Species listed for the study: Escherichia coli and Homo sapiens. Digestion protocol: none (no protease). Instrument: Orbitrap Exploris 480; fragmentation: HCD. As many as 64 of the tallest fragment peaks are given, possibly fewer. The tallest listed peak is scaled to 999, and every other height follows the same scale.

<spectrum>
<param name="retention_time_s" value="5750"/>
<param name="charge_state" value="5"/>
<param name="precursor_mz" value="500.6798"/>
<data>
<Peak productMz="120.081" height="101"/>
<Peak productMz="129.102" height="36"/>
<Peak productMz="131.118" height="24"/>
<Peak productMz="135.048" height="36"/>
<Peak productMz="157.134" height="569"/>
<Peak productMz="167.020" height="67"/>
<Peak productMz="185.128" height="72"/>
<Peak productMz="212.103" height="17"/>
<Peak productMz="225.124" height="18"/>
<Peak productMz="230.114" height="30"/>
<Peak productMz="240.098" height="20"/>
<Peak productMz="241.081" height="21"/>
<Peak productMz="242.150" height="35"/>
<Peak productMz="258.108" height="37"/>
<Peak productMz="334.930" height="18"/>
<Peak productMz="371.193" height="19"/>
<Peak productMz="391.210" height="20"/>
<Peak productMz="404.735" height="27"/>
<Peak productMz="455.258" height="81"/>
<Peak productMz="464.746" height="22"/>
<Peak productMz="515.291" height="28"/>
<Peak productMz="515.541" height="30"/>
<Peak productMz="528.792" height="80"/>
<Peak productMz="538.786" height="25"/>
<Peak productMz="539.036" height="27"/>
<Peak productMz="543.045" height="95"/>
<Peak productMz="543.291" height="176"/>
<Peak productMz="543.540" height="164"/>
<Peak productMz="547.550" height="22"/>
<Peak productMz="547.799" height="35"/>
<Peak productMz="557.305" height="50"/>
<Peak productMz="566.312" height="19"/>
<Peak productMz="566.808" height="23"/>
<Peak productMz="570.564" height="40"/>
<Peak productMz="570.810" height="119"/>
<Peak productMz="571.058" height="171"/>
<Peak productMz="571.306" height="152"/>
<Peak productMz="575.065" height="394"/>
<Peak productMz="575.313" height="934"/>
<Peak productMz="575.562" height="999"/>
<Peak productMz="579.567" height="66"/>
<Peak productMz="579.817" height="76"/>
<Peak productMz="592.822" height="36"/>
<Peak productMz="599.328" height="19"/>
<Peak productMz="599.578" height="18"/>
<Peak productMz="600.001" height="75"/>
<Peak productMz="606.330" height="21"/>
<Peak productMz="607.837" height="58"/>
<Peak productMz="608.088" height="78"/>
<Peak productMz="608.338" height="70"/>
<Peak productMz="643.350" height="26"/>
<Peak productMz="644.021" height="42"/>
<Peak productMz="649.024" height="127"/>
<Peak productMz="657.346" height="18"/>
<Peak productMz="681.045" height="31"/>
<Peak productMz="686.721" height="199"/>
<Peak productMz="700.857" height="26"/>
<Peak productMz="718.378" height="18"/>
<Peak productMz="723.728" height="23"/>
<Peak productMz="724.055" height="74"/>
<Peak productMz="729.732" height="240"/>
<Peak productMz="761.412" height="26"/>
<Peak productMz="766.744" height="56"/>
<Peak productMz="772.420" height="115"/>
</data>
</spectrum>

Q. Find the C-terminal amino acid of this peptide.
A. Lysine (K)

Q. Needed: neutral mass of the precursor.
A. 2498.363 Da [(m/z − 1.00728) × 5].

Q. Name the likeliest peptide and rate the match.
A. AIQELFKRISEQFTAMFRRK - very strong

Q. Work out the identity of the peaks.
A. 404.74 -> y6²⁺; 455.26 -> y7²⁺; 528.79 -> y8²⁺; 592.82 -> y9²⁺; 657.35 -> y10²⁺; 700.86 -> y11²⁺; 557.31 -> y13³⁺; 600.00 -> y14³⁺; 649.02 -> y15³⁺; 686.72 -> y16³⁺; 729.73 -> y17³⁺; 772.42 -> y18³⁺; 185.13 -> b2; 129.10 -> y1-H2O; 157.13 -> a2; 371.19 -> int(IQE); 120.08 -> imm F

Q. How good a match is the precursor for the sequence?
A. m/z (calc) = 500.6789; error = +1.8 ppm.

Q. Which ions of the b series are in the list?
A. b2.

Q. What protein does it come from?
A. Tubulin beta-3 chain (TUBB3, Q13509, Homo sapiens), residues 373 to 392; it is shared, with other genes numbering 5.

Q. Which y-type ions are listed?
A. y6, y7, y8, y9, y10, y11, y13, y14, y15, y16, y17 and y18.